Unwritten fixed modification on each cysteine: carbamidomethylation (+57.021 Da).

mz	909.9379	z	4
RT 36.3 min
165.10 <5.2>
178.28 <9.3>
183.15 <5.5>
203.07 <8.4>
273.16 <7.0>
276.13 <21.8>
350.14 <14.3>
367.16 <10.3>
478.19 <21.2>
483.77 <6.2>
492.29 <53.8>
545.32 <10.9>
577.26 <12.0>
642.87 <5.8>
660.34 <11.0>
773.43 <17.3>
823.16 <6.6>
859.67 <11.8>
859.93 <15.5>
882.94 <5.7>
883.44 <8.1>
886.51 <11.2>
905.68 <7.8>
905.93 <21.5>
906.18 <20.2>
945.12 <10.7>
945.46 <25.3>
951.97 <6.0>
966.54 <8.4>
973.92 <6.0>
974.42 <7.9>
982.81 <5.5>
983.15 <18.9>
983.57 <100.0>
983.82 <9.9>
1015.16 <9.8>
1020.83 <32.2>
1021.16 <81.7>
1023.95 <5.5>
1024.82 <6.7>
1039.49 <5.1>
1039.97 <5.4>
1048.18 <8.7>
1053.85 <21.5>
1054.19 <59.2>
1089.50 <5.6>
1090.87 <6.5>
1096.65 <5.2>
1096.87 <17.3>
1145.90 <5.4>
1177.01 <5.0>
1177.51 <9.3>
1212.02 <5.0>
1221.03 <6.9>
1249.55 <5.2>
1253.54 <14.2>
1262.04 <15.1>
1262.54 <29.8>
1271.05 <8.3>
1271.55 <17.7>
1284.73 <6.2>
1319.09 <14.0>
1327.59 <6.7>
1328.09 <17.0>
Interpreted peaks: 203.07 [b2], 273.16 [y4 2+], 276.13 [int(FQ)], 350.14 [b3], 478.19 [b4], 483.77 [y8-NH3 2+], 492.29 [y8 2+], 545.32 [y4], 577.26 [b5], 642.87 [y11 2+], 660.34 [y5], 773.43 [y6], 882.94 [y15 2+], 883.44 [y15 2+ isotope], 886.51 [y7], 905.68 [prec-NH3 4+], 905.93 [prec-NH3 4+ isotope], 906.18 [prec-NH3 4+ 2nd isotope], 945.12 [y25 3+], 945.46 [y25 3+ isotope], 966.54 [y8-NH3], 982.81 [y26 3+], 983.57 [y8], 1020.83 [y27 3+], 1021.16 [y27 3+ isotope], 1053.85 [y28 3+], 1054.19 [y28 3+ isotope], 1096.65 [y9], 1177.01 [b21 2+], 1177.51 [b21 2+ isotope], 1212.02 [b22-NH3 2+], 1262.04 [b23-H2O 2+], 1262.54 [b23-NH3 2+], 1271.05 [b23 2+], 1271.55 [b23 2+ isotope], 1284.73 [y11], 1319.09 [b24-NH3 2+], 1327.59 [b24 2+], 1328.09 [b24 2+ isotope]
Call: SDFQVNLNNASRSQSSHSYDDSTLPLIDRNQK
Estimated confidence: highly likely
Molecular formula: C151H238N48O57; Error: +0.7 ppm; Neutral mass: 3635.722 Da; Order not fixed by the main ion series: S1-D2, N8-H17, S18-D21, S22-T23, R29-K32

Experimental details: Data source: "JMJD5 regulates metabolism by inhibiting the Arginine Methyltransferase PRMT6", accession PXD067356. Species listed for the study: Homo sapiens and Mus musculus. Experimental condition: genotype: JMJD5 catalytically dead mutant. Proteolytic enzyme: trypsin. Instrument and fragmentation method: Orbitrap Fusion Lumos, HCD.